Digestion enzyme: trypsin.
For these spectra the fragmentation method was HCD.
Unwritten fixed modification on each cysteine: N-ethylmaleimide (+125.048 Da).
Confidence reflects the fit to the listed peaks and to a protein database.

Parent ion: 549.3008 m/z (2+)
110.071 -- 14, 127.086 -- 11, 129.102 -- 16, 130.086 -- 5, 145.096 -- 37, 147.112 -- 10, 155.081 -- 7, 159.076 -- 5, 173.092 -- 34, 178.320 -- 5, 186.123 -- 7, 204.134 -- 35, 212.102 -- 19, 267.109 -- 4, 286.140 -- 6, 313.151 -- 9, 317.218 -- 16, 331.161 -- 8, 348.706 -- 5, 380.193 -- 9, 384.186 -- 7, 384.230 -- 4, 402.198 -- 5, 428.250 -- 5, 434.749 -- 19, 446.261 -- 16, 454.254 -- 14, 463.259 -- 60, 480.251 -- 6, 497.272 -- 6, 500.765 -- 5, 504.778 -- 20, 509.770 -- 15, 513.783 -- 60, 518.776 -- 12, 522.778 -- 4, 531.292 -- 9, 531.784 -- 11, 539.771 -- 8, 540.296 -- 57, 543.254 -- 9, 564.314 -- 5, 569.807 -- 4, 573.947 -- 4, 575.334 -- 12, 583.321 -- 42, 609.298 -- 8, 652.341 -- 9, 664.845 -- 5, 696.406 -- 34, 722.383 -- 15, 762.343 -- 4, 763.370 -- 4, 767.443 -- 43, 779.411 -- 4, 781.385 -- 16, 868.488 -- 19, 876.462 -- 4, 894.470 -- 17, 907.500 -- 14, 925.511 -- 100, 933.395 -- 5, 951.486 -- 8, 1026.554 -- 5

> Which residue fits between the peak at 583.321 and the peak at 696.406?
For a gap of 113.085, the match is leucine or isoleucine (L/I), with residue mass 113.084.

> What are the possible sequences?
{"ATGTALHEIGK": "confident, 99%"}

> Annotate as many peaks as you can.
m/z 110.07: imm H
m/z 129.10: y1-H2O
m/z 130.09: y1-NH3
m/z 145.10: a2
m/z 147.11: y1
m/z 155.08: b2-H2O
m/z 159.08: int(TG)
m/z 173.09: b2
m/z 186.12: y2-H2O
m/z 204.13: y2
m/z 212.10: b3-H2O
m/z 267.11: int(HE)
m/z 313.15: b4-H2O
m/z 317.22: y3
m/z 331.16: b4
m/z 348.71: y6 2+
m/z 380.19: int(LHE)
m/z 384.19: b5-H2O
m/z 384.23: y7 2+
m/z 402.20: b5
m/z 428.25: y4-H2O
m/z 434.75: y8 2+
m/z 446.26: y4
m/z 454.25: y9-H2O 2+
m/z 463.26: y9 2+
m/z 497.27: b6-H2O
m/z 504.78: y10-H2O 2+
m/z 513.78: y10 2+
m/z 540.30: prec-H2O 2+
m/z 583.32: y5
m/z 652.34: b7
m/z 696.41: y6
m/z 763.37: b8-H2O
m/z 767.44: y7
m/z 781.39: b8
m/z 868.49: y8
m/z 876.46: b9-H2O
m/z 894.47: b9
m/z 907.50: y9-H2O
m/z 925.51: y9
m/z 951.49: b10
m/z 1026.55: y10